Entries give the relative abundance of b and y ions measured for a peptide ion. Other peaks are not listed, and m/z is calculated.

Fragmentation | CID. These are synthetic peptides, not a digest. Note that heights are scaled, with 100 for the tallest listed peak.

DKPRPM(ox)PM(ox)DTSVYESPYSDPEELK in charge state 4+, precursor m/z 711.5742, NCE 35
1679.740,1 b14
1387.634,1 b12
1293.584,6 y11
1288.566,1 b11
1201.534,1 b10
1164.542,5 y10
1163.504,2 b20 2+
1125.477,1 y19 2+
1100.486,2 b9
1077.510,21 y9
1057.464,5 b18 2+
1013.948,7 b17 2+
1003.433,20 y17 2+
985.459,7 b8
980.457,20 y8
932.416,5 b16 2+
929.915,20 y16 2+
899.728,55 b23 3+
883.890,69 b15 2+
872.402,84 y15 2+
867.389,9 y22 3+
838.424,9 b7
821.878,12 y14 2+
819.019,57 b21 3+
817.394,22 y7
778.362,11 y13 2+
776.005,51 b20 3+
775.853,51 b13 2+
743.654,21 b19 3+
741.371,12 b6
730.362,17 y6
728.828,5 y12 2+
705.312,31 b18 3+
694.321,100 b12 2+
676.301,20 b17 3+
647.296,43 y11 2+
644.787,24 b11 2+
615.335,40 y5
601.271,11 b10 2+
594.336,7 b5
589.596,19 b15 3+
582.775,40 y10 2+
560.585,9 b14 3+
550.747,9 b9 2+
539.259,35 y9 2+
518.282,8 y4
517.571,11 b13 3+
497.283,5 b4
493.233,2 b8 2+
490.732,5 y8 2+
463.216,3 b12 3+
430.194,5 b11 3+
409.201,4 y7 2+
401.183,1 b10 3+
389.239,5 y3
371.189,3 b6 2+
341.182,6 b3
329.158,1 b8 3+
308.171,3 y5 2+
280.146,1 b7 3+
260.197,6 y2
249.145,3 b4 2+
244.129,8 b2

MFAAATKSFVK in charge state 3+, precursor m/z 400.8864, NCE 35
955.471,1 b9
922.536,1 y9
851.499,1 y8
808.402,1 b8
780.461,1 y7
721.370,1 b7
709.424,1 y6
608.377,1 y5
593.275,1 b6
535.306,100 y10 2+
492.228,1 b5
480.282,1 y4
478.239,1 b9 2+
461.771,34 y9 2+
426.253,3 y8 2+
421.190,1 b4
393.250,1 y3
390.734,1 y7 2+
361.189,1 b7 2+
355.216,1 y6 2+
350.153,1 b3
304.692,1 y5 2+
279.116,5 b2
246.181,1 y2
240.644,1 y4 2+
197.128,1 y3 2+
147.113,1 y1

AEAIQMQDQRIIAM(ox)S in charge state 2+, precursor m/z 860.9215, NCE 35
1520.756,1 y13
1468.758,34 b13
1449.719,1 y12
1397.721,100 b12
1336.635,10 y11
1284.636,31 b11
1208.576,15 y10
1171.552,16 b10
1077.536,13 y9
1015.451,6 b9
949.477,13 y8
887.393,6 b8
834.450,10 y7
825.403,3 y14 2+
808.400,76 b14 2+
772.366,10 b7
760.882,2 y13 2+
734.882,19 b13 2+
725.363,5 y12 2+
706.392,11 y6
699.364,15 b12 2+
668.821,3 y11 2+
644.307,6 b6
642.822,11 b11 2+
586.280,8 b10 2+
550.291,6 y5
539.271,1 y9 2+
513.267,4 b5
437.206,7 y4
385.208,4 b4
324.122,23 y3
272.124,3 b3
253.085,3 y2

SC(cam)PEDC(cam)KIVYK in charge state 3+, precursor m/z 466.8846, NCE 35
1089.470,1 b9
1054.524,1 y8
990.402,1 b8
925.481,1 y7
877.318,1 b7
810.454,1 y6
749.223,1 b6
656.307,1 y10 2+
650.424,1 y5
626.770,1 b10 2+
589.192,2 b5
576.292,100 y9 2+
545.239,1 b9 2+
527.766,1 y8 2+
522.329,1 y4
495.705,1 b8 2+
474.165,1 b4
439.163,1 b7 2+
409.245,1 y3
405.731,8 y6 2+
345.123,1 b3
325.715,1 y5 2+
310.176,1 y2
261.668,1 y4 2+
248.070,9 b2
147.113,1 y1

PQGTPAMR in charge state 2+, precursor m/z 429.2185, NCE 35
760.377,11 y7
683.318,1 b7
632.318,100 y6
575.297,6 y5
552.278,1 b6
474.249,30 y4
384.188,11 b4
380.692,6 y7 2+
377.197,2 y3
316.663,1 y6 2+
306.159,1 y2
288.152,1 y5 2+
283.140,4 b3
237.628,3 y4 2+
226.119,32 b2
175.119,3 y1

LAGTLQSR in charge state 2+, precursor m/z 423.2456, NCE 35
732.400,10 y7
671.372,1 b7
661.363,100 y6
604.341,6 y5
584.340,3 b6
503.294,18 y4
456.282,6 b5
390.210,16 y3
366.704,3 y7 2+
343.198,16 b4
331.185,4 y6 2+
302.674,1 y5 2+
262.151,8 y2
252.150,1 y4 2+
242.150,4 b3
185.128,31 b2
175.119,2 y1

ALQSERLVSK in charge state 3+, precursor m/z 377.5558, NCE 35
818.473,1 y7
798.447,1 b7
731.441,1 y6
685.363,1 b6
602.398,1 y5
530.311,5 y9 2+
529.262,1 b5
492.777,1 b9 2+
473.769,100 y8 2+
449.261,1 b8 2+
446.297,1 y4
409.740,18 y7 2+
400.219,1 b4
366.224,1 y6 2+
343.185,1 b6 2+
333.213,1 y3
313.187,2 b3
301.703,1 y5 2+
234.145,1 y2
185.128,10 b2
167.110,1 y3 2+
147.113,1 y1

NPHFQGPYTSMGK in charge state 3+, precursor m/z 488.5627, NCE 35
1115.519,1 y10
941.426,3 b8
840.392,23 y8
783.371,25 y7
778.363,3 b7
686.318,35 y6
681.310,43 b6
675.319,32 y12 2+
659.288,12 b12 2+
630.777,7 b11 2+
626.793,26 y11 2+
624.289,34 b5
565.257,4 b10 2+
558.263,20 y10 2+
523.254,70 y5
521.741,9 b9 2+
496.230,4 b4
471.217,90 b8 2+
422.207,40 y4
420.700,70 y8 2+
392.189,100 y7 2+
389.685,17 b7 2+
349.162,8 b3
341.159,24 b6 2+
335.175,6 y3
312.648,17 b5 2+
262.131,7 y5 2+
212.103,8 b2
204.134,8 y2
175.085,6 b3 2+
168.091,1 y3 2+
147.113,6 y1

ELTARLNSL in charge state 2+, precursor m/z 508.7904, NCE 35
887.531,1 y8
885.479,12 b8
798.447,36 b7
774.447,100 y7
684.404,16 b6
673.399,35 y6
602.362,38 y5
571.320,14 b5
446.261,25 y4
444.269,21 y8 2+
443.243,39 b8 2+
415.219,3 b4
399.727,2 b7 2+
387.727,40 y7 2+
344.182,6 b3
342.706,1 b6 2+
337.203,1 y6 2+
333.177,30 y3
286.164,1 b5 2+
243.134,26 b2
219.134,83 y2

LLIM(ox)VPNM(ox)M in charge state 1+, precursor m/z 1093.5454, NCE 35
980.461,1 y8
944.494,2 b8
867.377,8 y7
797.459,4 b7
754.293,12 y6
683.416,2 b6
607.258,13 y5
586.363,17 b5
508.189,100 y4
487.295,2 b4
411.137,1 y3
340.259,1 b3

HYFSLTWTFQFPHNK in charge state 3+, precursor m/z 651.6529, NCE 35
1555.737,1 b12
1505.754,1 y12
1458.684,3 b11
1418.722,1 y11
1311.616,7 b10
1305.637,1 y10
1204.590,7 y9
1183.557,8 b9
1036.489,30 b8
1018.510,51 y8
935.441,26 b7
917.463,55 y7
908.446,71 y14 2+
903.923,23 b14 2+
846.902,50 b13 2+
826.915,78 y13 2+
778.372,2 b12 2+
770.394,40 y6
753.380,39 y12 2+
749.362,36 b6
729.846,17 b11 2+
709.864,2 y11 2+
656.311,1 b10 2+
642.336,100 y5
602.799,22 y9 2+
592.282,5 b9 2+
535.230,5 b4
518.748,13 b8 2+
509.759,45 y8 2+
495.267,91 y4
468.224,5 b7 2+
459.235,35 y7 2+
448.198,8 b3
398.215,17 y3
385.701,6 y6 2+
375.184,4 b6 2+
321.672,4 y5 2+
301.130,30 b2
268.119,1 b4 2+
261.156,22 y2
248.137,1 y4 2+

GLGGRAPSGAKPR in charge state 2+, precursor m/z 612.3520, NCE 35
1053.591,1 y11
1049.585,13 b12
996.570,1 y10
952.532,70 b11
939.548,2 y9
824.437,32 b10
783.447,83 y8
753.400,6 b9
712.410,100 y7
696.379,7 b8
615.357,1 y6
583.841,9 y12 2+
528.325,10 y5
527.299,9 y11 2+
525.296,14 b12 2+
512.294,34 b6
498.789,6 y10 2+
476.770,6 b11 2+
471.304,8 y4
470.278,9 y9 2+
441.257,50 b5
400.267,10 y3
392.227,1 y8 2+
377.204,2 b9 2+
356.709,7 y7 2+
308.182,1 y6 2+
285.156,4 b4
272.172,25 y2
228.134,3 b3
175.119,5 y1

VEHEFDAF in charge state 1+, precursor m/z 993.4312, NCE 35
894.363,1 y7
828.352,100 b7
765.320,24 y6
757.315,45 b6
642.288,17 b5
628.261,1 y5
499.219,1 y4
495.220,15 b4
366.177,5 b3
352.150,1 y3

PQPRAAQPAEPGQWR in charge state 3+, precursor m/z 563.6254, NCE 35
1210.596,1 y11
1068.522,1 y9
1046.538,9 b10
940.464,14 y8
917.495,2 b9
846.458,1 b8
843.411,3 y7
796.408,5 y14 2+
772.374,20 y6
757.879,1 b14 2+
749.405,28 b7
732.379,100 y13 2+
683.852,1 y12 2+
664.839,2 b13 2+
643.331,60 y5
621.347,2 b6
600.810,1 b12 2+
572.299,1 b11 2+
570.283,1 y10 2+
550.310,1 b5
546.278,7 y4
534.765,1 y9 2+
523.773,74 b10 2+
489.257,2 y3
479.272,3 b4
470.735,25 y8 2+
459.251,22 b9 2+
423.733,7 b8 2+
422.209,1 y7 2+
386.690,1 y6 2+
375.206,15 b7 2+
361.198,4 y2
323.171,1 b3
322.169,19 y5 2+
311.177,1 b6 2+
245.132,1 y3 2+
240.140,1 b4 2+
226.119,18 b2
181.103,1 y2 2+
175.119,1 y1